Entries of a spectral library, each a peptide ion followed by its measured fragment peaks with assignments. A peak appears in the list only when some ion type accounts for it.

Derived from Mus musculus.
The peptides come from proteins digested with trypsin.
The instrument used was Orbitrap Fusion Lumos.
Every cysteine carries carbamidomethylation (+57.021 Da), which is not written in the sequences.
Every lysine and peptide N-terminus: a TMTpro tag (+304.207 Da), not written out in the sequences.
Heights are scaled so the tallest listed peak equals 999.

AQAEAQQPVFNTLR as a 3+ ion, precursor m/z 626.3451
120.080  547 (immonium F)
158.092  56 (y1-NH3)
169.133  163 (internal-PV-CO)
175.118  247 (y1)
183.076  52 (internal-AE-H2O)
197.128  97 (internal-PV)
200.102  105 (internal-QA)
201.086  69 (internal-AE)
305.214  415 (tag ion)
348.256  51 (a1)
376.251  287 (b1)
458.240  53 (internal-PVFN)
486.267  53 (y4-NH3)
503.293  70 (y4)
504.309  528 (b2)
547.351  64 (a3)
575.346  453 (b3)
650.361  267 (y5)
676.393  75 (a4)
704.388  577 (b4)
749.429  111 (y6)
775.426  219 (b5)
846.481  999 (y7)
903.483  90 (b6)
957.513  108 (y8-NH3)
974.539  124 (y8)
Certainty: firm, 99%